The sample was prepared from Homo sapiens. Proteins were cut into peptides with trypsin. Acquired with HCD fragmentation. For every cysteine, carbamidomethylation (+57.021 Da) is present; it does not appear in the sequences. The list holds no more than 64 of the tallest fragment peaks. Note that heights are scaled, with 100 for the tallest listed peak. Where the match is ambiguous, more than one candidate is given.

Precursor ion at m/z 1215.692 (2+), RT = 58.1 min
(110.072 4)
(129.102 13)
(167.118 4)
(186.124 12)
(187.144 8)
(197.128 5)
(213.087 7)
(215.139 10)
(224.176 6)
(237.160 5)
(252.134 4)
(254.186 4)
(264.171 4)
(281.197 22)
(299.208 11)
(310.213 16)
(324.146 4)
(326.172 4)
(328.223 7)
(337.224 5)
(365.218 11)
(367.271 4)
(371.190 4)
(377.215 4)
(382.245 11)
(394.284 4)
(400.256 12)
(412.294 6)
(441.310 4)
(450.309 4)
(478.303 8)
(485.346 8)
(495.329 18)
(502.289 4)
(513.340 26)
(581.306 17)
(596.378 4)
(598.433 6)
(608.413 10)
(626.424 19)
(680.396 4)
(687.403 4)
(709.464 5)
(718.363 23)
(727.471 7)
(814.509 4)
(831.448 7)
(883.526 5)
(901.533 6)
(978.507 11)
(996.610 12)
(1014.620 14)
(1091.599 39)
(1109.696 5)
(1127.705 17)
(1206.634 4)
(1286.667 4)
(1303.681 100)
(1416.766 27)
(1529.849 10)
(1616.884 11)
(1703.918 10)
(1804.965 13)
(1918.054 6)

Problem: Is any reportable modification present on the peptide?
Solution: Nope.

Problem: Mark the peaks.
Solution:
377.215: y3
581.306: y5
718.363: y6
831.448: y7
1091.599: y9
1206.634: y10
1303.681: y11
1416.766: y12
1529.849: y13
1616.884: y14
1703.918: y15
1804.965: y16
1918.054: y17
186.124: b2
299.208: b3
400.256: b4
513.340: b5
626.424: b6
727.471: b7
814.509: b8
901.533: b9
1014.620: b10
1127.705: b11
281.197: b3-H2O
382.245: b4-H2O
495.329: b5-H2O
608.413: b6-H2O
709.464: b7-H2O
883.526: b9-H2O
996.610: b10-H2O
1109.696: b11-H2O
485.346: a5
598.433: a6
187.144: int(LT-CO)
197.128: int(LT-H2O)
213.087: int(PD)
215.139: int(LT)
310.213: int(LTI-H2O)
326.172: int(IPD)
328.223: int(LTI)
441.310: int(LTII)
110.072: imm(H)

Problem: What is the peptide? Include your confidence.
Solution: GKLTIITSSLIPDIFIHGFTTR [high]

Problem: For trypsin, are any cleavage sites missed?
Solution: Yes, 1; the enzyme did not cut after K2.

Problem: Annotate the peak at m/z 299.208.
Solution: That peak, m/z 299.208, is b3: the first 3 residues (GKL), charge 1+.